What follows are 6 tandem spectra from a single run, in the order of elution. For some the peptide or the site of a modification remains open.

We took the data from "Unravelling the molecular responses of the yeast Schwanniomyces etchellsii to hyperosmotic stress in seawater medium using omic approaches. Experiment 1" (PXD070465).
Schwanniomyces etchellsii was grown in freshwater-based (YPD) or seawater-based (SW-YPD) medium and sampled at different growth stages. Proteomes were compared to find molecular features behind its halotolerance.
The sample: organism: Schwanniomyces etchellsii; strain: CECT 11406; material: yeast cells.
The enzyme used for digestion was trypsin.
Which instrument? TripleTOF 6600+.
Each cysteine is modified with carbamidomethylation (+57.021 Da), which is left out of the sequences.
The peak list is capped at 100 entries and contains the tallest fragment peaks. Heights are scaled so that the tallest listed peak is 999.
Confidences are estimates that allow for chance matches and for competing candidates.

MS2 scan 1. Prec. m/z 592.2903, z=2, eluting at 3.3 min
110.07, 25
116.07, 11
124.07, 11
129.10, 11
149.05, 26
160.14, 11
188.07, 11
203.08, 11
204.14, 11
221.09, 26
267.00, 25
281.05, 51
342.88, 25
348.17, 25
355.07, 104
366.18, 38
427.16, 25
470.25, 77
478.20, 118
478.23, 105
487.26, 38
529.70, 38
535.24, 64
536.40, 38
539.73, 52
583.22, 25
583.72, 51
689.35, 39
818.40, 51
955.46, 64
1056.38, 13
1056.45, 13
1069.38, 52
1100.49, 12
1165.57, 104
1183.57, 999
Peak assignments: 110.07 = H immonium; 204.14 = y2+; 348.17 = b3-H2O+; 366.18 = b3+; 478.23 = y8++; 689.35 = y6+; 818.40 = y7+; 955.46 = y8+; 1183.57 = p+
Leading candidate: EVHEAEERGK
Conf.: 80%
Could also be: something unlisted (20%)

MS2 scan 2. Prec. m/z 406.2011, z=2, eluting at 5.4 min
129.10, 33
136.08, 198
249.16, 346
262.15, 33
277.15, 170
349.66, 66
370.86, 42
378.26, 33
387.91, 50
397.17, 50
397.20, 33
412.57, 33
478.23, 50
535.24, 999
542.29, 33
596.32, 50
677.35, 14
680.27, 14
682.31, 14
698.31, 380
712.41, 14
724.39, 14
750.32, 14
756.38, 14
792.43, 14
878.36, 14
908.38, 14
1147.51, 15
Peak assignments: 136.08 = Y immonium; 249.16 = a2+; 262.15 = y2+; 277.15 = b2+; 349.66 = y6++; 478.23 = y4+; 535.24 = y5+; 698.31 = y6+
Leading candidate: LYGSESR
Conf.: 75%
Could also be: something unlisted (25%)

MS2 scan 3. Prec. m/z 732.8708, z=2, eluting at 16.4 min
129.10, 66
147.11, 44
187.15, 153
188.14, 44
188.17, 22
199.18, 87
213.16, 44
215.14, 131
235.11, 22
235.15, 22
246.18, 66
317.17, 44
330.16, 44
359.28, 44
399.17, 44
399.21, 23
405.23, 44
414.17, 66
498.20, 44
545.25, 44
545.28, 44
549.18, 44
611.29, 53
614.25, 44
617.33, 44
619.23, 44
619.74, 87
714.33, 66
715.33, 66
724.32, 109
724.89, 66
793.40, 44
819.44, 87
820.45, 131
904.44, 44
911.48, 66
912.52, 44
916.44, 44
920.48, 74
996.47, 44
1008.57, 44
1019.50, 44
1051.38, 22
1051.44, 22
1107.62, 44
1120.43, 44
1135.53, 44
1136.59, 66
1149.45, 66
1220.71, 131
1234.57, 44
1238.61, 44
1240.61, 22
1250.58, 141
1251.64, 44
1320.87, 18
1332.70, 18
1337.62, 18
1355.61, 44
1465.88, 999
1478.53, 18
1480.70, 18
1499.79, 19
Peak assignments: 147.11 = y1+; 187.15 = a2+; 215.14 = b2+; 330.16 = b3+; 545.25 = b5+; 819.44 = y7+; 920.48 = y8+; 1250.58 = y11+
Leading candidate: TIDNTTPQSVFNK
Conf.: 70%
Could also be: something unlisted (30%)

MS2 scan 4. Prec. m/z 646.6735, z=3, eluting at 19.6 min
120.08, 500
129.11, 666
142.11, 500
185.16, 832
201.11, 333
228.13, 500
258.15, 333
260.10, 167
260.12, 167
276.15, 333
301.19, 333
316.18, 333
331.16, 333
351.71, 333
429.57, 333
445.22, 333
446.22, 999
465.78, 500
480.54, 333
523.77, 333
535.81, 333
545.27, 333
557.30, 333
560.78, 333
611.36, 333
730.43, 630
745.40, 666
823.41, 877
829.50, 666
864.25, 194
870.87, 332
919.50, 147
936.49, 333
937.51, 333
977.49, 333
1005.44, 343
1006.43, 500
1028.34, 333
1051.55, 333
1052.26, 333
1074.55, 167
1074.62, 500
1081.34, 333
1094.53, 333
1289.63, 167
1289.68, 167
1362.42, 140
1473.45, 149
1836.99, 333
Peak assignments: 260.12 = b3+; 276.15 = y2+; 331.16 = b4+; 823.41 = y7+; 936.49 = y8+
Leading candidate: TSAAHLVAHNLGYDVLEK
Conf.: 80%
Could also be: something unlisted (20%)

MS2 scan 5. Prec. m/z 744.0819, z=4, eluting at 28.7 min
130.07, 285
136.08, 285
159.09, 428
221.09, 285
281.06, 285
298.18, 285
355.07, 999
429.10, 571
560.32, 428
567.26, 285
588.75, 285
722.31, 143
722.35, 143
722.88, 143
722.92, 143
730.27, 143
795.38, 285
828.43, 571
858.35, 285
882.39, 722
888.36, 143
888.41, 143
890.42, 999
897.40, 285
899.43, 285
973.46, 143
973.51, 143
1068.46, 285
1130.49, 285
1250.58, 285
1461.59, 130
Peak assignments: none made
Leading candidate: no reliable match

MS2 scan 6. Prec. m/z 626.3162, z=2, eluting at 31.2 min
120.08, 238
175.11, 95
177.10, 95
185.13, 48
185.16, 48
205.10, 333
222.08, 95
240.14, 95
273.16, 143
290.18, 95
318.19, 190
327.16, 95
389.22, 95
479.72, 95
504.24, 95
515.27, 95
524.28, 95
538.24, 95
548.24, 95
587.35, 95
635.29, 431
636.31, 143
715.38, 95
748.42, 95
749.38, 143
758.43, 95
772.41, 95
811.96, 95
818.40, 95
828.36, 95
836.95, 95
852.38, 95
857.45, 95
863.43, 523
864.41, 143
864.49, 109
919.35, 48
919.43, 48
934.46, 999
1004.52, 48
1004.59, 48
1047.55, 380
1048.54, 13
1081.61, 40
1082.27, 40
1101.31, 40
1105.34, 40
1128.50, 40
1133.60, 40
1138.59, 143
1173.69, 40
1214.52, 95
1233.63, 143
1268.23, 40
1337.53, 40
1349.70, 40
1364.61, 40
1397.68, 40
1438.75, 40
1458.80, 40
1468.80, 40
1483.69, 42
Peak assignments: 120.08 = F immonium; 177.10 = a2+; 205.10 = b2+; 318.19 = b3+; 389.22 = b4+; 504.24 = b5+; 515.27 = y9-H2O++; 524.28 = y9++; 635.29 = y5+; 863.43 = y7+; 934.46 = y8+; 1047.55 = y9+
Leading candidate: GFLADLPDFEK
Conf.: 40%
Could also be: something unlisted (60%)